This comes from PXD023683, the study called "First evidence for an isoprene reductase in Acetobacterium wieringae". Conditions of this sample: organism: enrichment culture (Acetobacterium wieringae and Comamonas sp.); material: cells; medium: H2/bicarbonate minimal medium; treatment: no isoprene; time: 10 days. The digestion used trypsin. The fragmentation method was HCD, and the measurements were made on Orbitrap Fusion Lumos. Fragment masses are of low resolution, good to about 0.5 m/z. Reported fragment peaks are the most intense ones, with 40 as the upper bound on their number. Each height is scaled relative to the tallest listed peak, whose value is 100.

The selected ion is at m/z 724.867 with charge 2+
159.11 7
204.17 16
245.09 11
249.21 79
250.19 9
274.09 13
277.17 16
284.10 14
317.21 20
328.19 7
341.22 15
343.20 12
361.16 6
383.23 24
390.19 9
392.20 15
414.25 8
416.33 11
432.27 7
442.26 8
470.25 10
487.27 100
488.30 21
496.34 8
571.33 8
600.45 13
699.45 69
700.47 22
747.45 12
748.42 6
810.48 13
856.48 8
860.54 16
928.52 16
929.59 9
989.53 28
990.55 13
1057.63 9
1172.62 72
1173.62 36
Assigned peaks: 159.11 = b2; 274.09 = b3; 343.20 = b4-H2O; 361.16 = b4; 390.19 = y3; 432.27 = a5; 442.26 = b5-H2O; 470.25 = y4-NH3; 487.27 = y4; 488.30 = y4 iso1; 571.33 = b6-H2O; 600.45 = y5; 747.45 = y6; 748.42 = y6 iso1; 860.54 = y7; 989.53 = y8; 990.55 = y8 iso1
Best candidate: TGDSVELFIPNEK
Estimated confidence: confident
Runners-up: none close
Monoisotopic mass: 1447.7195 Da; Bonds covered: 9 of 12; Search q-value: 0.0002; Precursor neutral mass: 1447.719 Da